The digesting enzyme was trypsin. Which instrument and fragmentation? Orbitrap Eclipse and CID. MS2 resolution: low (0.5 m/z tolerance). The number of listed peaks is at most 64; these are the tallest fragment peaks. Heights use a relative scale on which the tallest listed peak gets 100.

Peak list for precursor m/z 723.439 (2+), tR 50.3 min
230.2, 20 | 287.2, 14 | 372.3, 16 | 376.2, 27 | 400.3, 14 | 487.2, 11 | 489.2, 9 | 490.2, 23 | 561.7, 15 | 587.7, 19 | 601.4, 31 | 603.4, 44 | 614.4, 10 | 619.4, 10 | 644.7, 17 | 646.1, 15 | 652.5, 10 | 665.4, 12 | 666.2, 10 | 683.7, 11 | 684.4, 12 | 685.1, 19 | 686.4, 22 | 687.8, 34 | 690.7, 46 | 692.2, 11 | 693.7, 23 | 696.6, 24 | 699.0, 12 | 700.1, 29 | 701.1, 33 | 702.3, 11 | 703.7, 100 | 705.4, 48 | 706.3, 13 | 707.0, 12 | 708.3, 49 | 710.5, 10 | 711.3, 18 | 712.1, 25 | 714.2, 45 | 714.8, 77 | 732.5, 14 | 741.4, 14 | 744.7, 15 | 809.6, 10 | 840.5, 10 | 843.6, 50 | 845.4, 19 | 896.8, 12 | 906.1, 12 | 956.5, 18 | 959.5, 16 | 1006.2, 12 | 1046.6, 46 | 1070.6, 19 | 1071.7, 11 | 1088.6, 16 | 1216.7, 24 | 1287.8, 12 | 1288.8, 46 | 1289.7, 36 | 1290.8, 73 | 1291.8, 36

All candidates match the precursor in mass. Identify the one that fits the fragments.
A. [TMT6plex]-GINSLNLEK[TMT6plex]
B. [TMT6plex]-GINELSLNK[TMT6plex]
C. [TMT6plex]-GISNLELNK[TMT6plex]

C = [TMT6plex]-GISNLELNK[TMT6plex].

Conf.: almost certain, 99%
Fragment ions:
| m/z | ion |
|---|---|
| 376.2 | y1 |
| 490.2 | y2 |
| 603.4 | y3 |
| 732.5 | y4 |
| 845.4 | y5 |
| 959.5 | y6 |
| 1046.6 | y7 |
| 287.2 | b1 |
| 400.3 | b2 |
| 487.2 | b3 |
| 601.4 | b4 |
| 843.6 | b6 |
| 956.5 | b7 |
| 1070.6 | b8 |
| 372.3 | a2 |
| 714.8 | p-18^2 |
| 1071.7 | b8+i |